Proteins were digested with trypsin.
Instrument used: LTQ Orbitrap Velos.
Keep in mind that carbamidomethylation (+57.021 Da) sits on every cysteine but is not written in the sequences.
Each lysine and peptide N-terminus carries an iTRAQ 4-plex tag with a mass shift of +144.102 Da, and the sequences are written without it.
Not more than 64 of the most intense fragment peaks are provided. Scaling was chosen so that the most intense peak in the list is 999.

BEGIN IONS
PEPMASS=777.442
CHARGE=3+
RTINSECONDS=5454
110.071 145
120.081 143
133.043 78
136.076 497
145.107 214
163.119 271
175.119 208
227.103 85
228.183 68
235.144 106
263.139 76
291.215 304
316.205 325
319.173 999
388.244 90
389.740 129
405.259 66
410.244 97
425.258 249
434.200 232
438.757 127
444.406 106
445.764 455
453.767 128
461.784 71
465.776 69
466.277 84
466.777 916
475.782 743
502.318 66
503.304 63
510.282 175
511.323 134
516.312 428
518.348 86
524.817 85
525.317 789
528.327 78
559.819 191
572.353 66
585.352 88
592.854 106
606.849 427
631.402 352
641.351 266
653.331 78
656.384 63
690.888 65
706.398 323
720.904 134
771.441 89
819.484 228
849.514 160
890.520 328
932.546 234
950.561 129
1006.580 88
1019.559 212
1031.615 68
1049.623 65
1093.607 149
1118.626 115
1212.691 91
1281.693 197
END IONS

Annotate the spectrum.
175.119 = y1, 319.173 = y3, 434.200 = y4, 706.398 = y5, 819.484 = y6, 410.244 = y6^2+, 890.520 = y7, 445.764 = y7^2+, 1019.559 = y8, 510.282 = y8^2+, 1118.626 = y9, 559.819 = y9^2+, 1281.693 = y10, 641.351 = y10^2+, 690.888 = y11^2+, 631.402 = b3, 316.205 = b3^2+, 389.740 = b4^2+, 849.514 = b5, 425.258 = b5^2+, 950.561 = b6, 475.782 = b6^2+, 1049.623 = b7, 525.317 = b7^2+, 1212.691 = b8, 606.849 = b8^2+, 656.384 = b9^2+, 720.904 = b10^2+, 1006.580 = b14^2+, 932.546 = b6-18, 466.777 = b6-18^2+, 1031.615 = b7-18, 516.312 = b7-18^2+, 771.441 = precursor-18^3+, 235.144 = int. VY-28, 263.139 = int. VY, 572.353 = int. AIKD, 120.081 = immonium F, 136.076 = immonium Y, 145.107 = tag ion

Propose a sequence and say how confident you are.
VKDFATVYVEAIKDSGR, 99%

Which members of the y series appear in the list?
y1, y3, y4, y5, y6, y7, y8, y9, y10 and y11.

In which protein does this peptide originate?
Apolipoprotein A-I (APOA1, P15497, Bos taurus), residues 34 to 50.